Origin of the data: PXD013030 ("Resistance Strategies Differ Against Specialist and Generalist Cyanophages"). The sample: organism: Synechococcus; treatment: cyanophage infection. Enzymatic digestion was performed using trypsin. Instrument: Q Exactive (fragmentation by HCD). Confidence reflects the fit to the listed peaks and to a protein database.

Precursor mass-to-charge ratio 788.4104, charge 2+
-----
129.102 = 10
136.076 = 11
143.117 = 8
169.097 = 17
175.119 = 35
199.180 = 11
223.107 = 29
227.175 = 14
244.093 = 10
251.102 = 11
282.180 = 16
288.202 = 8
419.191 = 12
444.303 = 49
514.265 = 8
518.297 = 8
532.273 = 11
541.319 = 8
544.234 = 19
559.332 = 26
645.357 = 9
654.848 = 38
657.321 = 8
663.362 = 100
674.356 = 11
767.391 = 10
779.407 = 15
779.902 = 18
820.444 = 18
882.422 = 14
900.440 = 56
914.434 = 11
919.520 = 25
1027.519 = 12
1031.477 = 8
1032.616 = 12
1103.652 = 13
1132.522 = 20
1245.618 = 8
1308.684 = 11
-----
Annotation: 175.12 y1, 288.20 y2, 444.30 y3, 559.33 y4, 674.36 y5, 663.36 y11^2, 251.10 b2, 419.19 b4, 532.27 b5, 645.36 b6, 1132.52 b10, 541.32 y4-18, 657.32 y5-17, 914.43 y7-17, 1027.52 y8-17, 1308.68 y11-17, 654.85 y11-17^2, 514.27 b5-18, 223.11 a2, 779.41 precursor-18^2, 779.90 precursor-17^2, 169.10 int. PA, 199.18 int. LL-28, 227.18 int. LL, 282.18 int. PAL, 136.08 immonium Y
ID: SYPALLQEDDRIR (0.99)
Modified residues: none; Monoisotopic mass: 1574.8053 Da; Precursor mass error: +0.6 ppm; Bonds covered: 9 of 12; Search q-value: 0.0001; Neutral mass: 1574.806 Da